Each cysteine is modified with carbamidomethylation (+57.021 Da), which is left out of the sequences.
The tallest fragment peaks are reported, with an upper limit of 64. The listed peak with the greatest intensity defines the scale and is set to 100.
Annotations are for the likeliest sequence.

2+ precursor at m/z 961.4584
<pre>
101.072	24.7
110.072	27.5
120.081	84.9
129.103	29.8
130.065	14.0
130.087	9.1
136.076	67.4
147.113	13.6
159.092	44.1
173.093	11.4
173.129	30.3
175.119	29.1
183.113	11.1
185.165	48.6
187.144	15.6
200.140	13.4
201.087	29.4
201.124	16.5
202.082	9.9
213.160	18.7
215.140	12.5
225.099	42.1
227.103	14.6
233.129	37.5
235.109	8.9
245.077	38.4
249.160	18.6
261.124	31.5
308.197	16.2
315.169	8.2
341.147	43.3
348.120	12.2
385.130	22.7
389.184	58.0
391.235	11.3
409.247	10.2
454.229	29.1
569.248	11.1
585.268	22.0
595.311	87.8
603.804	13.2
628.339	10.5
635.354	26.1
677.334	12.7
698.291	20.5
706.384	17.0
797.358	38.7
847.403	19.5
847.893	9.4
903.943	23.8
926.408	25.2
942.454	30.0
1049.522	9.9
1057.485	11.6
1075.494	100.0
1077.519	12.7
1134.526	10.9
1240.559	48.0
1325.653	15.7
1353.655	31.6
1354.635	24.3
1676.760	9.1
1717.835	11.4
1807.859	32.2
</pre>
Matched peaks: Imm-H = 110.072, b2 = 225.099, internal-KDA = 315.169, internal-PEN = 341.147, b3 = 385.130, y4-H2O = 454.229, b5 = 569.248, b10²⁺ = 585.268, b12²⁺ = 677.334, b6 = 698.291, b7 = 797.358, b15²⁺ = 847.403, b16²⁺ = 903.943, b8 = 926.408, b11 = 1240.559, a12 = 1325.653, b12 = 1353.655, b15-NH3 = 1676.760
Best hit: SHCIAEVEKDAIPENLP
Match confidence: 0.90
Mods: only the fixed ones | Elemental formula: C82H132N22O29S | Monoisotopic mass: 1920.9251 Da | Error: -11.9 ppm | Explained intensity: 27% | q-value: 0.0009 | Protein's organism: Bos taurus | Observed mass: 1920.902 Da | Peptide ends: one end was not made by the enzyme | Order not fixed by the main ion series: S1-H2, I4-A5, K9-D10, P13-N15

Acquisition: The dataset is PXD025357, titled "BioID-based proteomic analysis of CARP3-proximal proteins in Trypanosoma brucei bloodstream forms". In terms of species, the sample is from Trypanosoma brucei. Sample conditions: material: cells; time: bloodstream form. The digestion used trypsin. Data acquired on Q Exactive. Fragments with a clear isotope pattern were recalculated as singly charged ions.